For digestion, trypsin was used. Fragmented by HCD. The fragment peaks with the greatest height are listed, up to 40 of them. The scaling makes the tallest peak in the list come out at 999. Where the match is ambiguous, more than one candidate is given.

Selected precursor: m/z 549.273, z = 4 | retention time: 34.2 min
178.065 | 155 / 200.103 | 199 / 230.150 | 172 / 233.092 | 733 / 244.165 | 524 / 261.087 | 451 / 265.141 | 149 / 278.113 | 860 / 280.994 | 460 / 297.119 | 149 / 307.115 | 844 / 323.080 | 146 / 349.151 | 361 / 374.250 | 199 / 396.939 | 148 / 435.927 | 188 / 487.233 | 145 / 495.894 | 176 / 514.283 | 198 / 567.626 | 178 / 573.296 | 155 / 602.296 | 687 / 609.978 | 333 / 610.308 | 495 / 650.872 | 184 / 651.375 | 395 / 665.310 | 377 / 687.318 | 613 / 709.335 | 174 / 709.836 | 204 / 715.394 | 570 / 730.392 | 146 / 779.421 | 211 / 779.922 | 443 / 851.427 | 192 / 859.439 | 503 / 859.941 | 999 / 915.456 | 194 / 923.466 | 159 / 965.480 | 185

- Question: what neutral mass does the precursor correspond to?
  2193.063 Da, found by subtracting 1.00728 from the m/z and multiplying the difference by 4.

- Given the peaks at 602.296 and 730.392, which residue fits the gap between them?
  The gap equals 128.096 and corresponds to lysine (K), which has a residue mass of 128.095.

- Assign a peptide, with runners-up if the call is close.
  YNAQC[Carbamidomethyl]QETIRVTKPC[Carbamidomethyl]TPK, very high

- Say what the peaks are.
  244.165: y2, 261.087: b2-NH3, 278.113: b2, 349.151: b3, 487.233: y4-H2O, 573.296: y14^3, 602.296: y5, 650.872: y11^2, 715.394: y12^2, 730.392: y6, 779.421: y13^2, 859.439: y14^2, 859.941: y14^2 iso1, 923.466: y15^2

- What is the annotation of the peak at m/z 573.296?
  m/z: 573.296 | Ion: y14^3 | Description: the last 14 residues (CQETIRVTKPCTPK), charge 3+